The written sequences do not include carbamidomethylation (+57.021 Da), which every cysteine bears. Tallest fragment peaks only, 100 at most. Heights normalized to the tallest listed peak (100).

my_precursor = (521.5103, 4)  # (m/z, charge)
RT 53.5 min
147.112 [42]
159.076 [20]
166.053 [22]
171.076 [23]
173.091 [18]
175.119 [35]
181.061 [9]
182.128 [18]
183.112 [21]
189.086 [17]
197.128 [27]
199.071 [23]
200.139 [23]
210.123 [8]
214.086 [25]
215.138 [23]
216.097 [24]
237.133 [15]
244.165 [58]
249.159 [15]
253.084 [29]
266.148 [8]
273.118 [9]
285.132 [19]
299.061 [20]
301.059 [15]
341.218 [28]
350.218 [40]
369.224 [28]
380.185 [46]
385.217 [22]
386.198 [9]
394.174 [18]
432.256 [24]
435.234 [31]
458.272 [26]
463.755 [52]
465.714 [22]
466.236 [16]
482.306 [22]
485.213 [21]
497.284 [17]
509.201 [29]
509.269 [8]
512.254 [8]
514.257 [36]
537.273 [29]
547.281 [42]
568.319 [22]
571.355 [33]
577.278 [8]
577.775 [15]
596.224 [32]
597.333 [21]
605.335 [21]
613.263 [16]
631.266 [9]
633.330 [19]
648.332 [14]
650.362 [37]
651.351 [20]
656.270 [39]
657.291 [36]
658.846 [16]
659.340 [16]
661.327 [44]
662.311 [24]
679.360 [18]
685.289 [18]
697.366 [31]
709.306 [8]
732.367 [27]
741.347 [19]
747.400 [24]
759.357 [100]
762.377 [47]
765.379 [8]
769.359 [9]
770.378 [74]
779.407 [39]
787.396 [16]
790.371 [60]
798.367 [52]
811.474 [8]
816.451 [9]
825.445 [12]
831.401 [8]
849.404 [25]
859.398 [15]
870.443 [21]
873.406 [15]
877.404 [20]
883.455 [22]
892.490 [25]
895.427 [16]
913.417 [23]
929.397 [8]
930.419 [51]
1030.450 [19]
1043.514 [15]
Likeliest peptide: IVHFAEQSQLGNPDDREK [99%]
Modified residues: none
Calculated monoisotopic mass: 2082.0130 Da
Intensity explained: 24%
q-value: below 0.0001
Source protein: Innexin (inx, A0A8S3PUB8)
Protein positions: 401-418
Species: Mytilus edulis
Neutral mass: 2082.012 Da
Peak annotations: 147.112 -> y(1); 432.256 -> y(3); 547.281 -> y(4); 662.311 -> y(5); 759.357 -> y(6); 380.185 -> y(6)^2; 873.406 -> y(7); 930.419 -> y(8); 465.714 -> y(8)^2; 1043.514 -> y(9); 350.218 -> b(3); 497.284 -> b(4); 568.319 -> b(5); 697.366 -> b(6); 741.347 -> y(6)-H2O; 577.278 -> y(10)-H2O^2; 577.775 -> y(10)-NH3^2; 679.360 -> b(6)-H2O; 895.427 -> b(8)-NH3; 512.254 -> b(9)-NH3^2; 485.213 -> internal-HFAE
Looks chimeric with: RIDEFESM[Oxidation] [z=2] - 166.053 -> y(1); 253.084 -> y(2); 385.217 -> b(3); 514.257 -> b(4); 661.327 -> b(5); 790.371 -> b(6); 877.404 -> b(7)

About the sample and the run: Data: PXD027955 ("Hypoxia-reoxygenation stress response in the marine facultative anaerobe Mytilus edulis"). Derived from Mytilus edulis. The sample: material: digestive gland mitochondria; extract: phosphoprotein enrichment; treatment: normoxic control. Protease for the digest: trypsin. For these measurements the instrument was Q Exactive.